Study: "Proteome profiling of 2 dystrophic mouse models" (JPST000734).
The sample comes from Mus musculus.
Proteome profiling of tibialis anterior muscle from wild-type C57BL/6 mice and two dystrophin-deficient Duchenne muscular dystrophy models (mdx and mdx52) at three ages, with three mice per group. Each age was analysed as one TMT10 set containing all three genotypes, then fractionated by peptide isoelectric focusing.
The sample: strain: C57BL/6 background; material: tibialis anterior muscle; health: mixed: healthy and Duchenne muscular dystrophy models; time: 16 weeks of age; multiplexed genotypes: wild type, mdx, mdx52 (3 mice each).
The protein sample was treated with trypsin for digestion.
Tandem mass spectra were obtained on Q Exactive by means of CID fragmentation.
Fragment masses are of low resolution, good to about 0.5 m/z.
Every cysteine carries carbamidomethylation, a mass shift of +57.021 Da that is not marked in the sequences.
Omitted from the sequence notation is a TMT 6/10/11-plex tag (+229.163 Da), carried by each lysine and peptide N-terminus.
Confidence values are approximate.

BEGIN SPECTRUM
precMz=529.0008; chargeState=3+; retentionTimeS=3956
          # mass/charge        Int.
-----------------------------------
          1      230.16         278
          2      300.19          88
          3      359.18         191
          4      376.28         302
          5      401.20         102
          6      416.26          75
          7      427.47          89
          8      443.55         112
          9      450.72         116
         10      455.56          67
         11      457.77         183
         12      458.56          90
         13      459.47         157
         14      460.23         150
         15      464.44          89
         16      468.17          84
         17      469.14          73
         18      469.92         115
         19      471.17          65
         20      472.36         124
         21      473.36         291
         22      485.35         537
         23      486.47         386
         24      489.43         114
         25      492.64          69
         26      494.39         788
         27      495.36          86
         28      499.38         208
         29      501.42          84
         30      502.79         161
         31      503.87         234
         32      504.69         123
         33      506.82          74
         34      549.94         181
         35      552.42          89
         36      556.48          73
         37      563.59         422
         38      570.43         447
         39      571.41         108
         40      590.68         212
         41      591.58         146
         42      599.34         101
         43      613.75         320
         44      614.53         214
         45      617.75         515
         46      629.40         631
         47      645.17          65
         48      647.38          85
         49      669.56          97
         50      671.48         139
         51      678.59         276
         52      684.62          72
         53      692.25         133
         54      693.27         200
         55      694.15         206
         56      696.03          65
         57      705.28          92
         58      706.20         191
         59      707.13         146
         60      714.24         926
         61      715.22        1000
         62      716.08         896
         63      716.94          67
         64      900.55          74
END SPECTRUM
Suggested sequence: ETPKTPPK [99%]
Chemical formula: C64[13C]12H128N13[15N]3O19; Calculated monoisotopic mass: 1583.9855 Da; Precursor mass error: -3.1 ppm; Explained intensity: 18%; Cleavages seen: 6 of 7; Residues whose order the peaks leave open: P3-K4
Fragment annotation:
359.18,b1
376.28,y1
457.77,b4^2
473.36,y2
552.42,y3-H2O
563.59,y6^2
570.43,y3
571.41,y3 M+1
613.75,y7^2
671.48,y4